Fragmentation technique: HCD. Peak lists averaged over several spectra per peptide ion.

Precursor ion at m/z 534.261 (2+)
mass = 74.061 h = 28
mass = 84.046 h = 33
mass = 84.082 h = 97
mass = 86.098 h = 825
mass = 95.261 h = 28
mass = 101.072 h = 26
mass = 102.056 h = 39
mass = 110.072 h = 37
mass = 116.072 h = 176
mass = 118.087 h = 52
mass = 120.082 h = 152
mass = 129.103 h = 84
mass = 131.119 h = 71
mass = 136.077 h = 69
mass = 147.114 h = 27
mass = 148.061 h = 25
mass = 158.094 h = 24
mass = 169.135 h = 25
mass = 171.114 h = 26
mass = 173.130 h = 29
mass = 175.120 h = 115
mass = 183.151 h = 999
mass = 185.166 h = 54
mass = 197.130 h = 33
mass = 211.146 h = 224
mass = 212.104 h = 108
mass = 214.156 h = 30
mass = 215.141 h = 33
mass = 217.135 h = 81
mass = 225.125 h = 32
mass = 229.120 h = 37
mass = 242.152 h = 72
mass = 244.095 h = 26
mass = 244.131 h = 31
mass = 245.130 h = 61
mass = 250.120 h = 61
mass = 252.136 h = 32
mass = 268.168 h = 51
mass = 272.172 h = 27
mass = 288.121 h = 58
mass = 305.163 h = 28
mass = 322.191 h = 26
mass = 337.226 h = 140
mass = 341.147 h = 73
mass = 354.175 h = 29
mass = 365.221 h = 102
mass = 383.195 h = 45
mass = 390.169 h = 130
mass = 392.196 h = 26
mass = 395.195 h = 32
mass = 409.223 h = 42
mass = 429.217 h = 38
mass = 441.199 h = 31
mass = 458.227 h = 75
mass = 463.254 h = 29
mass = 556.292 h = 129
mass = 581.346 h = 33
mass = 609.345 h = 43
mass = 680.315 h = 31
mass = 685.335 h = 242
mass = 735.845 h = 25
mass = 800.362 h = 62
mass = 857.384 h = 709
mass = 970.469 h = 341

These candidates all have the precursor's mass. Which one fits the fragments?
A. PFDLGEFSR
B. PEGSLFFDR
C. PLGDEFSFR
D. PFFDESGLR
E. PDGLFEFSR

Choose C, PLGDEFSFR. Totals of matched b and y ions: 4 for A, 2 for B, 11 for C, 4 for D and 5 for E.

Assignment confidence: 99%
What each peak is:
183.151 → a2+
86.098 → imm L/I
857.384 → y7+
970.469 → y8+
685.335 → y5+
211.146 → b2+
120.082 → imm F
556.292 → y4+
175.120 → y1+
800.362 → y6+
268.168 → b3+
383.195 → b4+
409.223 → y3+
102.056 → imm E
84.046 → imm E-H2O
305.163 → y2-NH3+
322.191 → y2+
392.196 → y3-NH3+
171.114 → LG internal
158.094 → y1-NH3+